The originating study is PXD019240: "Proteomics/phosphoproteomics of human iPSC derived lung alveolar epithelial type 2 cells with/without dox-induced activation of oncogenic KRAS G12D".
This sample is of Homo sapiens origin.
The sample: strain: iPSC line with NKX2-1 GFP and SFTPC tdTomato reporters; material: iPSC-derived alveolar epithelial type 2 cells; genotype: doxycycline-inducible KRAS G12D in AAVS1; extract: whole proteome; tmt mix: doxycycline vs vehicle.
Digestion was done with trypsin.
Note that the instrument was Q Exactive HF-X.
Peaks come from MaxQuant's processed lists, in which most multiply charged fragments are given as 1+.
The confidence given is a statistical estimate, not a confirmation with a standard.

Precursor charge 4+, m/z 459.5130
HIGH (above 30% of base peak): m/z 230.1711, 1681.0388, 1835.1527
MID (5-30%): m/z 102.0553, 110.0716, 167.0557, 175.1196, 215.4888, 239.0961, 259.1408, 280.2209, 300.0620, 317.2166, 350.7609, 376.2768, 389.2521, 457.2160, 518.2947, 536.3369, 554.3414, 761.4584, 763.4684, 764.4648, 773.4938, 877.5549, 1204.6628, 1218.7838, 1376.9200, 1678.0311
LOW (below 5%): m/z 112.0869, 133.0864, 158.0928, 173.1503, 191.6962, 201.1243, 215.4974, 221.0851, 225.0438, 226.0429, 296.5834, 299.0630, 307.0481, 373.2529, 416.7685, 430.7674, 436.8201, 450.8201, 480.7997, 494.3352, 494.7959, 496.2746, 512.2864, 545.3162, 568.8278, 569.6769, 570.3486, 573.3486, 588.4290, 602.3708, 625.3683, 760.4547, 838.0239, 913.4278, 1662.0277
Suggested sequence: [TMT6plex]-K[TMT6plex]GESQTDIEITR
Match confidence: secure
Other candidates: -
Modified residues: a TMT 6/10/11-plex tag on the N-terminus and a TMT 6/10/11-plex tag on K1
Chemical formula: C72[13C]8H137N19[15N]2O27
Calculated monoisotopic mass: 1834.0202 Da
Precursor error: +1.5 ppm
Backbone bonds with an ion: 8 of 11
Source protein: T-complex protein 1 subunit gamma (CCT3, P49368)
Residues: 249-260
Measured neutral mass: 1834.023 Da
Order not fixed by the main ion series: K1-E3, I10-T11
Fragment matches: y1 = 175.1196 | y3 = 389.2521 | y4 = 518.2947 | b3 = 773.4938 | b4^2 = 430.7674 | b5^2 = 494.7959 | b6^2 = 545.3162 | b7 = 1204.6628 | y1-NH3 = 158.0928 | y2-NH3 = 259.1408 | imm E = 102.0553 | imm R-NH3 = 112.0869 | tag ion = 230.1711